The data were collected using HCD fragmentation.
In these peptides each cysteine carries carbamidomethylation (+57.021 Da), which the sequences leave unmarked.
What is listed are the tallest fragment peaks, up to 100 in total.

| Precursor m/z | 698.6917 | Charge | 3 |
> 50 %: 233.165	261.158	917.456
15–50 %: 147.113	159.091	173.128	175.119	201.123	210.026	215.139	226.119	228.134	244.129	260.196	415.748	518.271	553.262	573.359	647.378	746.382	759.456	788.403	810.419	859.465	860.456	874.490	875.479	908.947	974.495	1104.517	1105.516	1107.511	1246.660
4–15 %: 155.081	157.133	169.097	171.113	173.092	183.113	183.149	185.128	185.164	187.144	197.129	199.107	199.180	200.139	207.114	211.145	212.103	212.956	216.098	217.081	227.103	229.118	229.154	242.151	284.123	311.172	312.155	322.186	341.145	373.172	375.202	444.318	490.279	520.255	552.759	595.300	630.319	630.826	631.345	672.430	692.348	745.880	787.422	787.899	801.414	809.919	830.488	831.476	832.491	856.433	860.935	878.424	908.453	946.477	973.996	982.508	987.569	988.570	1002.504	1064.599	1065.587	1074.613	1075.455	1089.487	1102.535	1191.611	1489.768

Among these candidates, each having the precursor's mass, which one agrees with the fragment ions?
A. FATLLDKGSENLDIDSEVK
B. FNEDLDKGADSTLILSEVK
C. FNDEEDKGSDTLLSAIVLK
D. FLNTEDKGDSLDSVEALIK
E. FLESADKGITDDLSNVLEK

D, FLNTEDKGDSLDSVEALIK. Series b and y, matched ions: 3 for A, 3 for B, 5 for C, 19 for D and 6 for E.

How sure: 99%
Fragment matches: 147.11 y1 | 260.20 y2 | 187.14 y3^2+ | 444.32 y4 | 573.36 y5 | 672.43 y6 | 759.46 y7 | 874.49 y8 | 987.57 y9 | 1074.61 y10 | 1246.66 y12 | 1489.77 y14 | 809.92 y15^2+ | 917.46 y17^2+ | 974.00 y18^2+ | 261.16 b2 | 375.20 b3 | 1107.51 b10 | 974.50 b18^2+ | 801.41 y15-NH3^2+ | 908.45 y17-H2O^2+ | 1089.49 b10-H2O | 908.95 b17-H2O^2+ | 233.17 a2 | 157.13 int(AL-CO) | 173.13 int(SL-CO) | 183.11 int(SL-H2O) | 185.13 int(AL) | 200.14 int(LN-CO) | 201.12 int(SL) | 216.10 int(NT) | 228.13 int(LN) | 229.12 int(LD) | 244.13 int(DK) | 373.17 int(EDK)